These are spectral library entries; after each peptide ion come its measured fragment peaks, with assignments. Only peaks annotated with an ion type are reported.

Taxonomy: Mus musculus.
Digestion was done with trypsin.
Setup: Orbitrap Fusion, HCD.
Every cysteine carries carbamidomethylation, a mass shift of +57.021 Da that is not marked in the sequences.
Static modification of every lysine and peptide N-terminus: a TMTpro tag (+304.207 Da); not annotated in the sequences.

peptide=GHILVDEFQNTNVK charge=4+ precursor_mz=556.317
<peaks>
MZ:101.071; intensity:9; assignment:immonium Q
MZ:110.072; intensity:7; assignment:immonium H
MZ:120.081; intensity:37; assignment:immonium F
MZ:216.098; intensity:12; assignment:internal-NT
MZ:245.077; intensity:9; assignment:internal-DE
MZ:250.152; intensity:39; assignment:b2 2+
MZ:305.215; intensity:12; assignment:cleaved tag
MZ:306.694; intensity:69; assignment:b3 2+
MZ:362.237; intensity:9; assignment:b1
MZ:363.236; intensity:63; assignment:b4 2+
MZ:412.771; intensity:26; assignment:b5 2+
MZ:451.321; intensity:100; assignment:y1
MZ:470.284; intensity:77; assignment:b6 2+
MZ:471.302; intensity:11; assignment:a2
MZ:499.296; intensity:74; assignment:b2
MZ:534.805; intensity:80; assignment:b7 2+
MZ:550.390; intensity:30; assignment:y2
MZ:608.340; intensity:12; assignment:b8 2+
MZ:612.380; intensity:33; assignment:b3
MZ:647.407; intensity:11; assignment:y3-NH3
MZ:664.433; intensity:24; assignment:y3
MZ:672.369; intensity:8; assignment:b9 2+
MZ:725.464; intensity:20; assignment:b4
MZ:824.531; intensity:11; assignment:b5
MZ:939.563; intensity:8; assignment:b6
MZ:1068.602; intensity:7; assignment:b7
</peaks>
Confidence: 99%

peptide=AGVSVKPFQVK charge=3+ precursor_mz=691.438
<peaks>
MZ:305.216; intensity:36; assignment:cleaved tag
MZ:376.253; intensity:19; assignment:b1
MZ:433.275; intensity:30; assignment:b2
MZ:451.322; intensity:100; assignment:y1
MZ:532.345; intensity:17; assignment:b3
MZ:550.390; intensity:19; assignment:y2
MZ:575.878; intensity:32; assignment:b6 2+
MZ:619.375; intensity:42; assignment:b4
MZ:678.447; intensity:13; assignment:y3
MZ:761.969; intensity:14; assignment:b9 2+
MZ:811.499; intensity:11; assignment:b10 2+
MZ:922.570; intensity:53; assignment:y5
</peaks>
Confidence: 99%